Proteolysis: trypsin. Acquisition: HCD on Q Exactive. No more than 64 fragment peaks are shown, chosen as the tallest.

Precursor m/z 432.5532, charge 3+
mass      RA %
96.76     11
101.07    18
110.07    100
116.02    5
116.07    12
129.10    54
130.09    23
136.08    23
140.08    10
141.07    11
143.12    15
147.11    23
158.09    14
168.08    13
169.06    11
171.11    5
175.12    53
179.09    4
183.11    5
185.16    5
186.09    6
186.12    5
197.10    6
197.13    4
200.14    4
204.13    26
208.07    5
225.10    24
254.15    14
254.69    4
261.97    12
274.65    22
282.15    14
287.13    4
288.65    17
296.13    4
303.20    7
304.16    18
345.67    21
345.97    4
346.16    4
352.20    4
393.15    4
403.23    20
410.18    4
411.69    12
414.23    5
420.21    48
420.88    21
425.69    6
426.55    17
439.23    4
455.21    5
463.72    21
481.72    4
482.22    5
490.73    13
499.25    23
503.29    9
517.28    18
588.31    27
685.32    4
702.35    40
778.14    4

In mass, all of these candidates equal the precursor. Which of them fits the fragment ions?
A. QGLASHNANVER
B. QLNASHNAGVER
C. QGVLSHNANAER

Answer: A (QGLASHNANVER).

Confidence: 99%
Interpreted peaks: 110.07 imm(H); 175.12 y1; 420.21 y7++; 702.35 y6; 588.31 y5; 225.10 int. SH; 499.25 y9++; 345.67 b7-H2O++; 463.72 y8++; 403.23 y3; 517.28 y4; 101.07 a1; 304.16 y2; 288.65 b6-H2O++; 426.55 precursor-H2O+++; 143.12 int. GL-CO; 282.15 b3-NH3; 158.09 a2; 168.08 b2-H2O; 490.73 y9-NH3++; 411.69 y7-NH3++; 169.06 b2-NH3; 186.09 b2; 197.10 int. SH-CO; 171.11 int. GL; 455.21 y8-NH3++; 685.32 y6-NH3; 346.16 b7-NH3++; 296.13 int. ASH; 352.20 b4-H2O; 410.18 int. ASHN; 439.23 b5-H2O; 287.13 y2-NH3